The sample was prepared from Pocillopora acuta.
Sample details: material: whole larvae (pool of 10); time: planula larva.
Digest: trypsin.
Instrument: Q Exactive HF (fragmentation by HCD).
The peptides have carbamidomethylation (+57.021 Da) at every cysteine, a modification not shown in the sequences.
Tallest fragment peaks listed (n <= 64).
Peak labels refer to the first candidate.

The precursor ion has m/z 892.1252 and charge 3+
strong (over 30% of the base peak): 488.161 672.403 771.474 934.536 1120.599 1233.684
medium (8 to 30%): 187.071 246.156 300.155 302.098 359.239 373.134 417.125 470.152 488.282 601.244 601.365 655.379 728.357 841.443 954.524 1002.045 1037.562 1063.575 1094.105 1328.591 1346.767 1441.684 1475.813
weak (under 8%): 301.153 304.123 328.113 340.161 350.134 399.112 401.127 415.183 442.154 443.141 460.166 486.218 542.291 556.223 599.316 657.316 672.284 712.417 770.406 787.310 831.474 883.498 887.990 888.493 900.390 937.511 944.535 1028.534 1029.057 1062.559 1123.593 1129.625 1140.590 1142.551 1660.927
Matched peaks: 1120.599 y10, 672.403 y6, 488.161 b5, 771.474 y7, 934.536 y8, 1233.684 y11, 302.098 b3, 601.365 y5, 1037.562 y19^2, 417.125 b4, 1475.813 y13, 1063.575 y9, 601.244 b6, 488.282 y4, 1328.591 b13, 187.071 b2, 1346.767 y12, 1441.684 b14, 300.155 internal DAI, 359.239 y3, 1094.105 y20^2, 1002.045 y18^2, 470.152 b5-18, 246.156 y2, 655.379 y6-17, 373.134 internal ADDA, 460.166 a5, 944.535 y17^2, 888.493 y16^2 M+1, 415.183 internal DDAI, 672.284 b7, 399.112 b4-18, 900.390 b9, 350.134 internal GEY, 787.310 b8, 1029.057 y19-17^2, 1129.625 y21^2, 1660.927 y15, 887.990 y16^2
Likeliest peptide: DADDAIADLNGKELLGEYVALELAR, high, 99%
Modifications: none
Chemical formula: C116H188N30O42
Monoisotopic mass: 2673.3497 Da
Mass error: +1.5 ppm
Explained intensity: 83%
Bond coverage: 21 of 24
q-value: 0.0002
Measured neutral mass: 2673.354 Da
Order not fixed by the main ion series: D1-A2, G11-K12, A24-R25